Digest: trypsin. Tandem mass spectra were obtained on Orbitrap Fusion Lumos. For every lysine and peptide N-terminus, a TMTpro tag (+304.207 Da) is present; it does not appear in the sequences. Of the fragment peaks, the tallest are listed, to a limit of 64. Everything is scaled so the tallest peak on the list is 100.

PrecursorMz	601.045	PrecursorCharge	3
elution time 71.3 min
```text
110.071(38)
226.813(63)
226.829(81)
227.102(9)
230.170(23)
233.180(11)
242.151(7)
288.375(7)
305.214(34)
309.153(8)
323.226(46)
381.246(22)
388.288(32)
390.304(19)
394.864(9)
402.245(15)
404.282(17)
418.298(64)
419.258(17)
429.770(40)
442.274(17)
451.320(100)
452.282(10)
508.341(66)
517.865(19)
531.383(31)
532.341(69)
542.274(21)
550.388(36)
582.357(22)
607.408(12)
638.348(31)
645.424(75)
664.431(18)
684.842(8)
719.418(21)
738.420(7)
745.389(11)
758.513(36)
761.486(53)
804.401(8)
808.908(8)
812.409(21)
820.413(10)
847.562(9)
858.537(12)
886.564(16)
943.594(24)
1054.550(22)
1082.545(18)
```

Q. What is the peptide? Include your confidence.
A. NIILQGPPGVGK
P(correct): 99%

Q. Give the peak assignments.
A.
242.151,internal-LQ
305.214,whole tag
381.246,y5^2
419.258,b1
429.770,y6^2
451.320,y1
508.341,y2
532.341,b2
607.408,y3
645.424,b3
664.431,y4
758.513,b4
761.486,y5
858.537,y6
886.564,b5
943.594,b6